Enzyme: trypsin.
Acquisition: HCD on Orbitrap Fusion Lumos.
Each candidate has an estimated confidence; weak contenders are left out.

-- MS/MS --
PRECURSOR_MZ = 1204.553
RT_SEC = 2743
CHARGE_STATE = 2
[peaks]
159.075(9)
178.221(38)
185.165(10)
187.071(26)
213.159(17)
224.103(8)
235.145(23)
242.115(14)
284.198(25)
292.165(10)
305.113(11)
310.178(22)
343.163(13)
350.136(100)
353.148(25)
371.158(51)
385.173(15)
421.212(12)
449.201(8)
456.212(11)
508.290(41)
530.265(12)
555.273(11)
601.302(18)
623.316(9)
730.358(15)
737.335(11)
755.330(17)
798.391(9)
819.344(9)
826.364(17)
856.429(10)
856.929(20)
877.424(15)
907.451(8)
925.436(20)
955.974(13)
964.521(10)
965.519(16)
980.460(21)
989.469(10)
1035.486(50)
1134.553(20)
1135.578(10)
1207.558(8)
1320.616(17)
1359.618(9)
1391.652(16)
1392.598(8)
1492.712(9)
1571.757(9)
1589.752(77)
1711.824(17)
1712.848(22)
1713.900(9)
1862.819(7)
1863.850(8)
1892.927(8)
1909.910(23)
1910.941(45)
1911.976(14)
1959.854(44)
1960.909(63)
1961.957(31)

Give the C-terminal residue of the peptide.
Y, tyrosine.

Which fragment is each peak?
159.075  a_2+
187.071  b_2+
224.103  internal PGS-H2O
242.115  internal PGS
292.165  y_2-H2O+
310.178  y_2+
343.163  internal DAVG
350.136  b_3+
371.158  internal PGSE
385.173  internal PTAD
421.212  a_4+
449.201  b_4+
456.212  y_3-NH3+
530.265  y_4+
601.302  y_5+
819.344  b_8+
877.424  y_7+
980.460  y_19++
1035.486  y_9+
1134.553  y_10+
1320.616  y_12+
1391.652  y_13+
1492.712  y_14+
1571.757  y_15-H2O+
1589.752  y_15+

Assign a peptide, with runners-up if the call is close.
GEYVPGSEPTADAVGTFEAGYKY
Match confidence: confident, 99%
Other candidates: none

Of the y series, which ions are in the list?
y2, y4, y5, y7, y9, y10, y12, y13, y14, y15 and y19.

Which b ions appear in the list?
b2, b3, b4 and b8.

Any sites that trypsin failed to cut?
The chain stayed uncut after K22, which makes 1.

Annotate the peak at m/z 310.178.
You are looking at y_2+ at m/z 310.178, which corresponds to the last 2 residues (KY), charge 1+.